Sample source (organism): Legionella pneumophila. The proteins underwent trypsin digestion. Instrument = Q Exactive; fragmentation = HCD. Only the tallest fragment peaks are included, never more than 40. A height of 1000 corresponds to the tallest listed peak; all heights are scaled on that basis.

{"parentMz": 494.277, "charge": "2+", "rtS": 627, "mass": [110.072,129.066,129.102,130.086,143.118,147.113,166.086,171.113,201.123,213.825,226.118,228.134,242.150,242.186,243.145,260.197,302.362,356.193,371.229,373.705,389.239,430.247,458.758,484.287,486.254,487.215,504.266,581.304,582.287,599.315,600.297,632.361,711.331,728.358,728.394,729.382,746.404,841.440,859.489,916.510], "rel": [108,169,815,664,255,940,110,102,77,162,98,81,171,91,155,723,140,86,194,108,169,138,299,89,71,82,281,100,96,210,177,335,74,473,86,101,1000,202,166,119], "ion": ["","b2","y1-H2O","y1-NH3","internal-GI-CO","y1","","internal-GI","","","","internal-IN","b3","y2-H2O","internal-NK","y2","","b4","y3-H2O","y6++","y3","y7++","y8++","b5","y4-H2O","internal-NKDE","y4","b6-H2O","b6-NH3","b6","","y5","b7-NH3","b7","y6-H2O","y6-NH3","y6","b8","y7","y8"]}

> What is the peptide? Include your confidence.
{"AGINKDELK": "very high"}

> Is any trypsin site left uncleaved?
Yes, 1: after K5.

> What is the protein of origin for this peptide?
Carboxymuconolactone decarboxylase family protein (JBJ86_10360, A0AAN5NF55), residues 91 to 99; number of other genes with the same peptide: 2.

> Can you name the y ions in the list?
y1, y2, y3, y4, y5, y6, y7 and y8.